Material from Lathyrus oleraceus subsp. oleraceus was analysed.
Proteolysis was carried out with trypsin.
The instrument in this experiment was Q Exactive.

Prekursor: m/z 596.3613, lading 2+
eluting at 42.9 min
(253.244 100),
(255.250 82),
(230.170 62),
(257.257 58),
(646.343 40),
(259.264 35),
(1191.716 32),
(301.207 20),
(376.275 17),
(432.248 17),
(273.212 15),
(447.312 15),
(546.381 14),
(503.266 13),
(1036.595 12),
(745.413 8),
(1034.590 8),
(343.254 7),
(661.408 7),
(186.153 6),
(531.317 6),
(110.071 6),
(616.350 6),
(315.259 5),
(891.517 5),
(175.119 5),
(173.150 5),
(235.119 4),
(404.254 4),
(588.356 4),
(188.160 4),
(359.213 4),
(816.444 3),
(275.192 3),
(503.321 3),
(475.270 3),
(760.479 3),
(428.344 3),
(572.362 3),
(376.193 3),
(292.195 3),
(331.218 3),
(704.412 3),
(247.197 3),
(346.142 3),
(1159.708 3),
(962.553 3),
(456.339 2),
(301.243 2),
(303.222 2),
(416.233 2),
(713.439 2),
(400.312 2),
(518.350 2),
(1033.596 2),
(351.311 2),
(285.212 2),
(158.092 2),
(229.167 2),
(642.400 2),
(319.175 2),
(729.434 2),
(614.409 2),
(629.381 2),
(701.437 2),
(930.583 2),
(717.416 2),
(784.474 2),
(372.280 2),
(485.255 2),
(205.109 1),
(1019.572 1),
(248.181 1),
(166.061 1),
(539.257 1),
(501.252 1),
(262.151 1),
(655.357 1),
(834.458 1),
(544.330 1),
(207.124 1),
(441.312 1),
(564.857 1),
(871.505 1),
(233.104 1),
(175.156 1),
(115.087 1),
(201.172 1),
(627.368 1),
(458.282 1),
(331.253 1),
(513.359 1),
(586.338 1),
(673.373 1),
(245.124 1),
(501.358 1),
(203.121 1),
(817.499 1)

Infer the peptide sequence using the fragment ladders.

In neutral form, the 2+ precursor at m/z 596.3613 has a mass of 1190.708 Da.

y series, read from the C-terminus, beginning at water plus a proton (19.018):
y1 376.275: +357.257 = K(+229.16)
y2 447.312: +71.037 = A
y3 546.381: +99.069 = V
y4 661.408: +115.027 = D
y5 760.479: +99.071 = V
y6 891.517: +131.038 = M
What remains between the final y ion and the whole peptide (MH+)? 300.20 = A with the terminal +229.16

The b series goes from the N-terminus, and its starting value is a proton (1.007):
b1 301.207: +300.200 = A with the terminal +229.16
b2 432.248: +131.041 = M
b3 531.317: +99.069 = V
b4 646.343: +115.026 = D
b5 745.413: +99.070 = V
b6 816.444: +71.031 = A
Final b -> MH+ less water: 357.26 = K(+229.16)

Matched peptide: [TMT6plex]-AMVDVAK[TMT6plex]. Calculated mass: 1190.710 Da.

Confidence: confident
Marked peaks: 230.170 is cleaved tag, 646.343 is b4, 1191.716 is parent, 301.207 is b1, 376.275 is y1, 432.248 is b2, 273.212 is a1, 447.312 is y2, 546.381 is y3, 745.413 is b5, 661.408 is y4, 531.317 is b3, 891.517 is y6, 404.254 is a2, 816.444 is b6, 503.321 is a3, 760.479 is y5, 346.142 is int(MVD), 717.416 is a5